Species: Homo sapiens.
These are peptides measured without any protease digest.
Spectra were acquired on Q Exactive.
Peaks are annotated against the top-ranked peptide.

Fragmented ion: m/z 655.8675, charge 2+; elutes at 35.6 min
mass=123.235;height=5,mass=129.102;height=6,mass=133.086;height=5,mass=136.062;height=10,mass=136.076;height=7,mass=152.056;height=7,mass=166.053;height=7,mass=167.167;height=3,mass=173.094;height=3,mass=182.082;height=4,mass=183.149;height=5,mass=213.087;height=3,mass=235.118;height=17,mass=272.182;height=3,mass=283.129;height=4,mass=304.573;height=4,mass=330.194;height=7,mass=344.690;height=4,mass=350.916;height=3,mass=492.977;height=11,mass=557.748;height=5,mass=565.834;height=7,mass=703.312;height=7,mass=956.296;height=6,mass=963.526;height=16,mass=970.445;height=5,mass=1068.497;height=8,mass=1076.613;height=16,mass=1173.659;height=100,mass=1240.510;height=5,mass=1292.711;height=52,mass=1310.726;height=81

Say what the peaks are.
mz,ion
182.082,y(1) +Y
283.129,y(2) +T
963.526,y(8)
1076.613,y(9) +L
1173.659,y(10) +P
235.118,b(2) +HP
330.194,b(3)-H2O
1310.726,prec
136.076,immonium Y

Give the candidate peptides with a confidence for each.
{"HPLPRVKAETY": 0.99}

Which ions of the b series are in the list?
b2.

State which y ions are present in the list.
y1, y2, y8, y9 and y10.

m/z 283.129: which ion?
The identity of the m/z 283.129 peak is y(2): the last 2 residues (TY), charge 1+.